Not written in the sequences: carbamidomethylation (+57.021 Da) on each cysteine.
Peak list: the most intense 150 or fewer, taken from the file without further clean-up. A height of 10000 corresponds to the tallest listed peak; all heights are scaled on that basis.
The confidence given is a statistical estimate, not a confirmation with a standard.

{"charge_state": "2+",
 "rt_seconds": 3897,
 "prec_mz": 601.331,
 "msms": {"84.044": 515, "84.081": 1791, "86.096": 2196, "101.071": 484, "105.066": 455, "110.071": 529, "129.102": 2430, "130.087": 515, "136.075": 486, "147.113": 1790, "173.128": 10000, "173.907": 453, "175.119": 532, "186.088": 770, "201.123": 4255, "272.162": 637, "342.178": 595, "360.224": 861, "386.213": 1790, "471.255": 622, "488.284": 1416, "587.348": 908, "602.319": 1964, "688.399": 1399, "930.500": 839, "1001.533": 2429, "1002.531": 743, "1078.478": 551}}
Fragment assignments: 147.11 is y1; 360.22 is y3; 488.28 is y4; 587.35 is y5; 688.40 is y6; 930.50 is y8; 1001.53 is y9; 201.12 is b2; 272.16 is b3; 129.10 is y1-H2O; 130.09 is y1-NH3; 471.26 is y4-NH3; 173.13 is a2; 186.09 is AN internal; 342.18 is VQN internal; 84.04 is Q-NH3 immonium; 84.08 is K-NH3 immonium; 86.10 is L/I immonium; 101.07 is Q immonium; 1002.53 is y9 iso1
Candidates:
1) SIANQTVQNVK: 99%
Modifications: none
Formula: C50H88N16O18
Matched intensity: 84%
Bond coverage: 7 of 10
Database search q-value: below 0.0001
Taxon: Caenorhabditis elegans
Residues the ladder does not order: S1-I2, N4-Q5, N9-V10

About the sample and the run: The sample material stems from Caenorhabditis elegans. Sample details: material: whole animals, neuronal proteins labelled by TurboID; genotype: pan-neuronal pkc-1(A160E) gain of function; pan-neuronal TurboID; time: young adult; extract: streptavidin-enriched proteins, total peptides. Proteins were proteolysed with trypsin. Fragmentation was carried out by HCD, with Q Exactive HF as the instrument.